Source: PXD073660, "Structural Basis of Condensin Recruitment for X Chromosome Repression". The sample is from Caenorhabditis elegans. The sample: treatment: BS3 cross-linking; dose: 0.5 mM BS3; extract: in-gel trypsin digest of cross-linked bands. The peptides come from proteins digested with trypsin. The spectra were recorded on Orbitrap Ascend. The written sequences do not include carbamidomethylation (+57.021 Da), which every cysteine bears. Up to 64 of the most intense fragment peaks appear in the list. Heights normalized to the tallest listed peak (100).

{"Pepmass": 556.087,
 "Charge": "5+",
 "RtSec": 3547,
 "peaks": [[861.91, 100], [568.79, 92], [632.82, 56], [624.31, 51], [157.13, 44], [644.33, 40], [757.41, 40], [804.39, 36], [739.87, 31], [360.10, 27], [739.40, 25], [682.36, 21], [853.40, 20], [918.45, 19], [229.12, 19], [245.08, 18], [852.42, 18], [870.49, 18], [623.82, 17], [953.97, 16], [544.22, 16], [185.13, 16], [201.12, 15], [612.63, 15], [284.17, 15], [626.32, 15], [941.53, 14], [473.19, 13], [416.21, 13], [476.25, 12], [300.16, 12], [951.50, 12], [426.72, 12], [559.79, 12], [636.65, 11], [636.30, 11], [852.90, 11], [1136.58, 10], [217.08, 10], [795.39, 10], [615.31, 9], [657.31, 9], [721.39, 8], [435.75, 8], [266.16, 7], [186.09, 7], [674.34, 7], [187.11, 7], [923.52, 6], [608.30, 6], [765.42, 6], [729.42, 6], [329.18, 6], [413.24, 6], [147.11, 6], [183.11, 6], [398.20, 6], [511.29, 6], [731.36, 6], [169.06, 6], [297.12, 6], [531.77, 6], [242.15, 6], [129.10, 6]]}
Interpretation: AGLSSIDLLALDEDVQGQVSESHKHK, 99%
Mods: none; Monoisotopic mass: 2775.4039 Da; Explained intensity: 89%; Bond coverage: 17 of 25; Source protein: Zinc finger protein sdc-3 (sdc-3, P34706); Protein positions: 2054-2079; Order not fixed by the main ion series: A1-L3, I6-D7, G17-Q18, S20-K24
Identified fragments:
y1-H2O: 129.10
y1: 147.11
int LA-CO: 157.13
int LS-H2O: 183.11
int LA: 185.13
int QG: 186.09
int VS: 187.11
int LS: 201.12
int SE: 217.08
int ID: 229.12
b3: 242.15
int DE: 245.08
y2-H2O: 266.16
y2: 284.17
int ALD: 300.16
b4: 329.18
int DED: 360.10
b5-H2O: 398.20
int DLLA: 413.24
b5: 416.21
y7++: 426.72
int LDED: 473.19
y8++: 476.25
b6-H2O: 511.29
y9-NH3++: 531.77
y10-H2O++: 559.79
y10++: 568.79
y16+++: 612.63
y11-H2O++: 623.82
y11-NH3++: 624.31
b7-H2O: 626.32
y11++: 632.82
b7: 644.33
y12++: 682.36
a8: 729.42
y13-NH3++: 731.36
b8-H2O: 739.40
y13++: 739.87
b8: 757.41
y14-H2O++: 795.39
y14++: 804.39
y15-H2O++: 852.90
y15-H2O++ iso1: 853.40
y15++: 861.91
b9: 870.49
y16++: 918.45
b10-H2O: 923.52
b10: 941.53
y8: 951.50
y17++: 953.97
y10: 1136.58